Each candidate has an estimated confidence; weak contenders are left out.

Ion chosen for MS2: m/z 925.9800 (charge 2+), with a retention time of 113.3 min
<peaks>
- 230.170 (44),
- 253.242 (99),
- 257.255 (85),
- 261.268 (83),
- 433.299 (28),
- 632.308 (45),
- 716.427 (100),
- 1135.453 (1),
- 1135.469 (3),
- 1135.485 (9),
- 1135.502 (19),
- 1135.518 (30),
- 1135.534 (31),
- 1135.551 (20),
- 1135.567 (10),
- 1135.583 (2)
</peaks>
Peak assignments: 230.17 (intact tag) | 433.30 (y2+) | 632.31 (b4+) | 716.43 (y4+) | 1135.53 (b9+)
Peptide candidates:
#1 [+229.1629]-SGEEVSTTDPWGK[+229.1629] (confidence 90%)
Formula: C75[13C]8H129N17[15N]2O28; Intensity explained: 41%; Backbone bonds with an ion: 3 of 12; Protein: Uncharacterized protein (MGAL_10B091240, A0A8B6BMA1); Position in protein: 69-81; Species: Mytilus galloprovincialis; Precursor neutral mass: 1849.945 Da; Residues whose order the peaks leave open: S1-E4, V5-D9, P10-W11, G12-K13

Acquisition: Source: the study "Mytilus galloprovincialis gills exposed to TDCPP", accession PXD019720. This sample is of Mytilus galloprovincialis origin. Conditions of this sample: run type: fraction series; material: gills; mixed conditions: control, solvent control (acetone) and TDCPP 10 µg/L at 7 and 28 days; extract: high pH reversed-phase peptide fraction; fraction: fraction 3. Digested with trypsin. Spectra were acquired on LTQ Orbitrap Elite.